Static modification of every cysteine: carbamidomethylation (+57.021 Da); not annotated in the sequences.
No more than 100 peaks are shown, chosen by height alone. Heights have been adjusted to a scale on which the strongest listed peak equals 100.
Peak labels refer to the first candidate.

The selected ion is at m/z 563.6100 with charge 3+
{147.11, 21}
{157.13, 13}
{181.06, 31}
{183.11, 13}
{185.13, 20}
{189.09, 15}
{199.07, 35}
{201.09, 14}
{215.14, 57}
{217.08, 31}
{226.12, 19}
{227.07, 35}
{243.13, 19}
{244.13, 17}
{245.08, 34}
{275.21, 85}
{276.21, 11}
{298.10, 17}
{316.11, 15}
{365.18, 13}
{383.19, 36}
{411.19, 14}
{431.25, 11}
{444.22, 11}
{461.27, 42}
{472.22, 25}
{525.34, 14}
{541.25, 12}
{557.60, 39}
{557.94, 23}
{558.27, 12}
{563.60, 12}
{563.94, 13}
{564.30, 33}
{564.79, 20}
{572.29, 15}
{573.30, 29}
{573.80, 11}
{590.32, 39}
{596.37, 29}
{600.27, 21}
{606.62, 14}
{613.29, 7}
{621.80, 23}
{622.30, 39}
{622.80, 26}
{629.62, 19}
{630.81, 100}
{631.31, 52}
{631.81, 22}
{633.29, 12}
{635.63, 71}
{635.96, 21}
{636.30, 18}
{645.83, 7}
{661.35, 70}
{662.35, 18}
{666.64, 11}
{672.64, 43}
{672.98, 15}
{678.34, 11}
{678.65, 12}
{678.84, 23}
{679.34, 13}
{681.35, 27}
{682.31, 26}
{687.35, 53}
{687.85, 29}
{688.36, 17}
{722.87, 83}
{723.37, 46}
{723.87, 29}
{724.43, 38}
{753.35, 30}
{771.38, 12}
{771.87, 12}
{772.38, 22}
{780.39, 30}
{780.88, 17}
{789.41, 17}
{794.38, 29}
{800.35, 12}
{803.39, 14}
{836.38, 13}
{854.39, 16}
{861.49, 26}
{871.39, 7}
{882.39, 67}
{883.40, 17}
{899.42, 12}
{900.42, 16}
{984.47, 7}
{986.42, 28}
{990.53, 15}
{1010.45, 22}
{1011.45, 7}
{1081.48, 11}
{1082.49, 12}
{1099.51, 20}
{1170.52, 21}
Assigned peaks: 630.81 [y11++], 275.21 [y2+], 722.87 [y13++], 661.35 [y6+], 882.39 [b8-H2O+], 687.35 [y12++], 631.31 [y11++ isotope], 723.37 [y13++ isotope], 461.27 [y4+], 557.60 [precursor-H2O+++], 622.30 [y11-NH3++], 590.32 [y5+], 227.07 [b2-H2O+], 245.08 [b2+], 217.08 [a2+], 780.39 [y14++], 753.35 [b7-H2O+], 723.87 [y13++ 2nd isotope], 573.30 [y10++], 687.85 [y12++ isotope], 622.80 [y11-NH3++ isotope], 682.31 [b6-H2O+], 472.22 [internal DRAE], 557.94 [precursor-H2O+++ isotope], 621.80 [y11-H2O++], 678.84 [y12-NH3++], 631.81 [y11++ 2nd isotope], 1010.45 [b9-H2O+], 772.38 [y7-NH3+], 147.11 [y1+], 185.13 [internal AI], 1099.51 [b10+], 662.35 [y6+ isotope], 780.88 [y14++ isotope], 298.10 [b3-H2O+], 883.40 [b8-H2O+ isotope], 244.13 [internal DK], 688.36 [y12++ 2nd isotope], 789.41 [y7+], 900.42 [b8+], 316.11 [b3+], 201.09 [internal AE], 411.19 [b4-H2O+], 563.94 [precursor+++ isotope], 157.13 [internal AI-CO], 679.34 [y12-NH3++ isotope], 771.38 [y14-H2O++], 558.27 [precursor-H2O+++ 2nd isotope], 1082.49 [b10-H2O+ isotope], 541.25 [b10-H2O++], 563.60 [precursor+++], 276.21 [y2+ isotope], 678.34 [y12-H2O++], 1081.48 [b10-H2O+], 573.80 [y10++ isotope], 1011.45 [b9-H2O+ isotope]
Best candidate: EN(deam)AIDRAEQAEADKK (0.50); else EN(deam)ALDRAEQAEADKK (0.50)
The sequence fits with Ile and with Leu.

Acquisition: The material is from Homo sapiens. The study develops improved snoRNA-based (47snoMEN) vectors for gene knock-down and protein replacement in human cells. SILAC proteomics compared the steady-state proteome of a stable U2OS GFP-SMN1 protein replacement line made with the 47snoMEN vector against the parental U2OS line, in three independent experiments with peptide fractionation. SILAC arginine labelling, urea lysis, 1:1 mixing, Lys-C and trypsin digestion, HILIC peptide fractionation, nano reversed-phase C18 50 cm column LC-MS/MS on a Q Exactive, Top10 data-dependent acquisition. Protease used: trypsin. Ions fragmented via HCD.